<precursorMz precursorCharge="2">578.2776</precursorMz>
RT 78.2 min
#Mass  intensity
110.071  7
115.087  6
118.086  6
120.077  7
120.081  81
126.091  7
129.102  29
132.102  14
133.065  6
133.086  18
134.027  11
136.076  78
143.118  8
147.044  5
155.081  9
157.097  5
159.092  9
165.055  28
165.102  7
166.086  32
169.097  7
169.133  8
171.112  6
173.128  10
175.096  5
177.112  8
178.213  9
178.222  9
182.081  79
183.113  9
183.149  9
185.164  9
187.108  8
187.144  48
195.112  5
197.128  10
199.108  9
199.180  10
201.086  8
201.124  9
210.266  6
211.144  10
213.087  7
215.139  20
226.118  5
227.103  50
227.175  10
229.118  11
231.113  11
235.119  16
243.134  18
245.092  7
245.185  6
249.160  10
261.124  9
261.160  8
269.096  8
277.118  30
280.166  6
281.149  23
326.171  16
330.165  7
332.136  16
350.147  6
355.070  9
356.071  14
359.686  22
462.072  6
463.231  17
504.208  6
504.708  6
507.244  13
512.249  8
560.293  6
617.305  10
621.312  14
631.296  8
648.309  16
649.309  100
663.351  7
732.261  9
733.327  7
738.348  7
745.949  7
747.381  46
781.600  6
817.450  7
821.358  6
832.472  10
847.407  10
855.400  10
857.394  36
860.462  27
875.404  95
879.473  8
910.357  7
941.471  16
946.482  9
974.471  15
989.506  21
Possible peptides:
  HPDLWPEVY (confidence 99%)
Elemental formula: C56H74N12O15
Precursor error: +0.9 ppm
Share of listed intensity explained: 37%
Cleavages seen: 6 of 8
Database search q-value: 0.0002
From protein: Reelin (RELN, P78509)
Residues: 1813-1821
Protein's organism: Homo sapiens
Residues the ladder does not order: H1-P2, P6-E7
Peak annotations:
b5	649.309
b7	875.404
y1	182.081
imm(Y)	136.076
b7-H2O	857.394
y2	281.149
b4	463.231
b3-H2O	332.136
b2	235.119
PDL internal	326.171
b8	974.471
a5	621.312
y4	507.244
a7	847.407
imm(W)	159.092
a8	946.482
b5-H2O	631.296
PDLW internal	512.249
imm(H)	110.071
PDLWPE internal	738.348
b3	350.147

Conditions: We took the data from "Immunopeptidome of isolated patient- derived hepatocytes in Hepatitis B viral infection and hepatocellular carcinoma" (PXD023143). Sample source (organism): Homo sapiens. Conditions of this sample: extract: HLA-I bound peptides (immunoprecipitation). Undigested sample; no protease applied. The peptide ions were fragmented by HCD; the mass spectrometer was Orbitrap Fusion Lumos.